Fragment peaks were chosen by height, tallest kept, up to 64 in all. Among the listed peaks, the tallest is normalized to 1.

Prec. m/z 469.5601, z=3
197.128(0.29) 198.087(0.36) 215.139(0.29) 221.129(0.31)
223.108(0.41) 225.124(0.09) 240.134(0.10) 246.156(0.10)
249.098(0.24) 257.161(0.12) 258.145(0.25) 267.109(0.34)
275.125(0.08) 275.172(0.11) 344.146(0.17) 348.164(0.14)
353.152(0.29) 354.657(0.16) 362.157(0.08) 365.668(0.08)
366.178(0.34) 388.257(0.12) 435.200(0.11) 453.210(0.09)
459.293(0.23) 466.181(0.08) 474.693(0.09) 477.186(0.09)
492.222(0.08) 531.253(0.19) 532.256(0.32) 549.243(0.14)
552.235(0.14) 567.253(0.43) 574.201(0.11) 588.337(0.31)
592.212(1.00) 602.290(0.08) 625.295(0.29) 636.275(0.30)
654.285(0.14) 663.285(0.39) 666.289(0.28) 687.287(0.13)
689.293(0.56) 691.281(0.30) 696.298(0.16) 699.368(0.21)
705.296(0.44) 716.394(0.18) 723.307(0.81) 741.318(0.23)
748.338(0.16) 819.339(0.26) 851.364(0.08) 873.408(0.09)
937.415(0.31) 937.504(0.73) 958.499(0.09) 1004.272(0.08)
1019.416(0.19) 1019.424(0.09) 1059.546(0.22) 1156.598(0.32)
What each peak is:
275.172 → y2
388.257 → y3
459.293 → y4
588.337 → y5
716.394 → y6
477.186 → b4
592.212 → b5
691.281 → b6
819.339 → b7
474.693 → b8++
1019.416 → b9
257.161 → y2-H2O
258.145 → y2-NH3
699.368 → y6-NH3
574.201 → b5-H2O
466.181 → b8-NH3++
663.285 → a6
Assignment: SDHHDVQEALQK
Estimated probability: 0.99
Calculated mass: 1405.6586 Da; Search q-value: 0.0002

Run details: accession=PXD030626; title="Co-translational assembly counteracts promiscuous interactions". Species sampled: Saccharomyces cerevisiae. Recorded for this sample: material: affinity pull-down eluate. The protease used was trypsin. Measurements were performed with Orbitrap Fusion Lumos as the instrument. The peak lists were processed by MaxQuant, which moves fragments of known charge to their 1+ m/z.